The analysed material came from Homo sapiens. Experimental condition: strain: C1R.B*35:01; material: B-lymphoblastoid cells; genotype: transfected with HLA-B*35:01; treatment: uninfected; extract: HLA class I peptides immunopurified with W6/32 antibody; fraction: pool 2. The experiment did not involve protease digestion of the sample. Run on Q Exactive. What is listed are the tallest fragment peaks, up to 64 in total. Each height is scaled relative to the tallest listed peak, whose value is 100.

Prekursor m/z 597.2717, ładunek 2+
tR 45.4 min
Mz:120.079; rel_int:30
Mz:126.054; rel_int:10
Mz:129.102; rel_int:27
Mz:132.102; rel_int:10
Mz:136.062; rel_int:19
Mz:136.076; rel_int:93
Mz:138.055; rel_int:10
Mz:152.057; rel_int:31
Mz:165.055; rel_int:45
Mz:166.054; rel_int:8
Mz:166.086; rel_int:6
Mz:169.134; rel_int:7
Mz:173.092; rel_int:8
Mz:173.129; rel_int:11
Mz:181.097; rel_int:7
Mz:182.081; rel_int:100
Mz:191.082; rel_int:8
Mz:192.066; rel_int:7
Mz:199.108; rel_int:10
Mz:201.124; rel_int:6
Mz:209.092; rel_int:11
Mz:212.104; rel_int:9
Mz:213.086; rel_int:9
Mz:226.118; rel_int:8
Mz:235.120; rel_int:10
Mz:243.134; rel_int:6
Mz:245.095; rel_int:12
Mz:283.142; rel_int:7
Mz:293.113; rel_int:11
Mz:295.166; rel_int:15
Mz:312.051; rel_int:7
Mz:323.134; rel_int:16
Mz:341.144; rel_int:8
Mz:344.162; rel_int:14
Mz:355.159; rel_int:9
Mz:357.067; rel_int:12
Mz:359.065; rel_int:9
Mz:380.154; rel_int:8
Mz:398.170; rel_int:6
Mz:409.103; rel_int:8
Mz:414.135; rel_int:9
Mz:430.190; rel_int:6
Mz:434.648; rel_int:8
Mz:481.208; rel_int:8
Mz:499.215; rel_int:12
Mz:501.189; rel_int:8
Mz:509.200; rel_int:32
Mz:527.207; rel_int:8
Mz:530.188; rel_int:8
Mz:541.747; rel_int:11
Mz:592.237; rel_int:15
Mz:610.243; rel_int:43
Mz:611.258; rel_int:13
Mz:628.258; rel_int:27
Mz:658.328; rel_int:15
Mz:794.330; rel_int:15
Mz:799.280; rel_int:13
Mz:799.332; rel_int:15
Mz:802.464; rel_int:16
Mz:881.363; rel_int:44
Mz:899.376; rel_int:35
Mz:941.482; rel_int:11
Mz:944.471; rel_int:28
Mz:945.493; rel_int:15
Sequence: EPNGETPSSLY
Confidence: 99%
Mods: none
Explained intensity: 48%
Backbone bonds with an ion: 6 of 10
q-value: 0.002
Species: Homo sapiens
Precursor neutral mass: 1192.529 Da
Order not fixed by the main ion series: E1-N3, P7-S9
Labelled peaks:
m/z 136.08: imm. Y
m/z 173.13: internal SL-CO
m/z 182.08: y1
m/z 199.11: a2
m/z 201.12: internal SL
m/z 209.09: b2-H2O
m/z 212.10: internal PN
m/z 295.17: y2
m/z 323.13: b3-H2O
m/z 341.14: b3
m/z 380.15: b4-H2O
m/z 398.17: b4
m/z 499.22: a5
m/z 509.20: b5-H2O
m/z 527.21: b5
m/z 610.24: b6-H2O
m/z 628.26: b6
m/z 794.33: b8-H2O
m/z 881.36: b9-H2O
m/z 899.38: b9